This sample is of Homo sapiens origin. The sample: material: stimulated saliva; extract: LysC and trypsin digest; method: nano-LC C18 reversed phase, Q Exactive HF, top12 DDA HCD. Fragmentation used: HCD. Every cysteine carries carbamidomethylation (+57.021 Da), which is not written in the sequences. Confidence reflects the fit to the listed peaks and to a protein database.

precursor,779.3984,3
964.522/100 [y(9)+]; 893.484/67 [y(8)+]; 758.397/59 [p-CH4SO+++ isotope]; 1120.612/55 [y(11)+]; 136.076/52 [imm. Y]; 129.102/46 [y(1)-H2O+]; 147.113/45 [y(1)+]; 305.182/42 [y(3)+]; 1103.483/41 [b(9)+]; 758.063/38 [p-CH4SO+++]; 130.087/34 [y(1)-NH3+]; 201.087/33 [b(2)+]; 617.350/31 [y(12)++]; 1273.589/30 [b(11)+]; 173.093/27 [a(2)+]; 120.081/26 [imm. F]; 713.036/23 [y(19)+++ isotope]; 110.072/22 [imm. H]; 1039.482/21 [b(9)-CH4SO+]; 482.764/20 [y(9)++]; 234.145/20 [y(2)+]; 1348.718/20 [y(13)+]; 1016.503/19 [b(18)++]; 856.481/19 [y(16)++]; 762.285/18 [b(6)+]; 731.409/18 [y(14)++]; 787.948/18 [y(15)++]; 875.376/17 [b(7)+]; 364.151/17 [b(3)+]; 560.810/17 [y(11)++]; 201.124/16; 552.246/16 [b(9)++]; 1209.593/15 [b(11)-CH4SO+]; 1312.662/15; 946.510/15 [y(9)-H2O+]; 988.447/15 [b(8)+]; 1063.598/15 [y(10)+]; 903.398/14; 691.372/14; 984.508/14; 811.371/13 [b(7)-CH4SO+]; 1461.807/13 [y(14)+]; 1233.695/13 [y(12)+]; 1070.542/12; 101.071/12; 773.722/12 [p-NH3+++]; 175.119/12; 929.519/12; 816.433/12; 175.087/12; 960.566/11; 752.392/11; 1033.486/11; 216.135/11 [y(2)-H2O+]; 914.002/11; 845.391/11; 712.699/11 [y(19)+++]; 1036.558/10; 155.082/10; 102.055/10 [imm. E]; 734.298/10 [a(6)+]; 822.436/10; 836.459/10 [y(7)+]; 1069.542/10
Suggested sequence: AEYM(ox)NHLIDIGVAGFRIDASK (confidence 0.50) / AEYM(ox)NHLIDIGVAGFRLDASK (confidence 0.50)
Observed mass: 2335.173 Da